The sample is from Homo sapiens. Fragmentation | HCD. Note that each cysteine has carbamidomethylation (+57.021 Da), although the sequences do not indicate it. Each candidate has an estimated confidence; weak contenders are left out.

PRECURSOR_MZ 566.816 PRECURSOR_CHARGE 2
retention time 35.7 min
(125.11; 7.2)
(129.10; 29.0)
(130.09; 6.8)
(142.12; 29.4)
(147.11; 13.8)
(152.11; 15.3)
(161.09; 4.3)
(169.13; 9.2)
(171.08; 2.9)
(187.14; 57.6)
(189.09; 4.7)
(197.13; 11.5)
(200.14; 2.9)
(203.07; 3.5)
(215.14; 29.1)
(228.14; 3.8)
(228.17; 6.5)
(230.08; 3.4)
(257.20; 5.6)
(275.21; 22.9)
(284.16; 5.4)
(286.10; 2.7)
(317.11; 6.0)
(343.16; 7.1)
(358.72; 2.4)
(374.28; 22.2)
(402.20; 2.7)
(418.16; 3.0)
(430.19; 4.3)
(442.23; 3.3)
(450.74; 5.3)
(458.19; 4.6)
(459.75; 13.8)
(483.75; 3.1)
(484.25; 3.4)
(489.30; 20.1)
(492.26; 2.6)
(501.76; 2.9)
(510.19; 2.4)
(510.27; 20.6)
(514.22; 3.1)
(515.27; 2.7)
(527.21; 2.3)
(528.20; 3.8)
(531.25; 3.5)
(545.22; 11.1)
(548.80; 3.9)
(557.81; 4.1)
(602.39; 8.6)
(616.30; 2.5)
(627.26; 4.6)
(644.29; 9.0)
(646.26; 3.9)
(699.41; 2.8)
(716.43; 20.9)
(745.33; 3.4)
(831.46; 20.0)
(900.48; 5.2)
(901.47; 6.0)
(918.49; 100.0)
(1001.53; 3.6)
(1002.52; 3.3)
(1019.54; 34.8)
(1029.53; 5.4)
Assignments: 147.11 [y1 +K] | 275.21 [y2 +K] | 374.28 [y3 +V] | 489.30 [y4 +D] | 602.39 [y5 +I] | 716.43 [y6 +N] | 358.72 [y6(2+)] | 831.46 [y7 +N(deam)] | 918.49 [y8 +S] | 459.75 [y8(2+)] | 1019.54 [y9 +T] | 510.27 [y9(2+)] | 215.14 [b2 +LT] | 129.10 [y1-H2O] | 130.09 [y1-NH3] | 257.20 [y2-H2O] | 699.41 [y6-NH3] | 900.48 [y8-H2O] | 901.47 [y8-NH3] | 450.74 [y8-H2O(2+)] | 1001.53 [y9-H2O] | 1002.52 [y9-NH3] | 197.13 [b2-H2O] | 284.16 [b3-H2O] | 514.22 [b5-NH3] | 187.14 [a2] | 557.81 [p-H2O(2+)] | 161.09 [int(TS-CO)] | 171.08 [int(TS-H2O)] | 189.09 [int(TS)] | 200.14 [int(NI-CO)] | 203.07 [int(SN(deam))] | 228.14 [int(NI)] | 228.17 [int(VK)] | 230.08 [int(N(deam)N)] | 317.11 [int(SN(deam)N)] | 343.16 [int(N(deam)NI)] | 418.16 [int(TSN(deam)N)] | 430.19 [int(SN(deam)NI)] | 442.23 [int(NIDV)] | 458.19 [int(N(deam)NID)]
Leading candidate: LTSN(deam)NIDVKK
Reliability: almost certain
Other contenders: -
Mods: deamidation on N4
Elemental formula: C48H85N13O18
Calculated mass: 1131.6136 Da
Intensity explained: 80%
Cleavages seen: 9 of 9
Protein match: Apolipoprotein D (APOD, P05090)
Location: 167-176
Organism: Homo sapiens